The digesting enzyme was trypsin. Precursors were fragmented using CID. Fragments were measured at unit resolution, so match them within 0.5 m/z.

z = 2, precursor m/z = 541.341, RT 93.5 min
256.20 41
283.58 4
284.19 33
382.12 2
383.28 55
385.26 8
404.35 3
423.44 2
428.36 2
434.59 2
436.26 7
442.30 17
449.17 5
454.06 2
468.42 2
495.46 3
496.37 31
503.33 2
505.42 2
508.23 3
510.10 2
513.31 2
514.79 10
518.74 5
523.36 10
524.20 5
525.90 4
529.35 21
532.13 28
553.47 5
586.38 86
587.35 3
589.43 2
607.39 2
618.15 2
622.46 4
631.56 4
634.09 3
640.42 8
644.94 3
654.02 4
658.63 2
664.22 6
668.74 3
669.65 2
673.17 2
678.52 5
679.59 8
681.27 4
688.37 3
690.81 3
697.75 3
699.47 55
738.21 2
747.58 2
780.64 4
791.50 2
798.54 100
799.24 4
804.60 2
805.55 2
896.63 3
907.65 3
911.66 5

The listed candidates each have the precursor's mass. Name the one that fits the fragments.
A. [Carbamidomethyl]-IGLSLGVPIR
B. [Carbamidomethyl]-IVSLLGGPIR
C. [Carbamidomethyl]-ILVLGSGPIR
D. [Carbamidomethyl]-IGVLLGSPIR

Option C.

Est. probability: 85%
Ion assignments: 256.20 a2, 284.19 b2, 383.28 b3, 385.26 y3, 442.30 y4, 468.42 a4, 496.37 b4, 529.35 y5, 532.13 precursor-H2O(2+), 553.47 b5, 586.38 y6, 587.35 y6 13C, 622.46 b6-H2O, 640.42 b6, 699.47 y7, 798.54 y8, 907.65 b9, 911.66 y9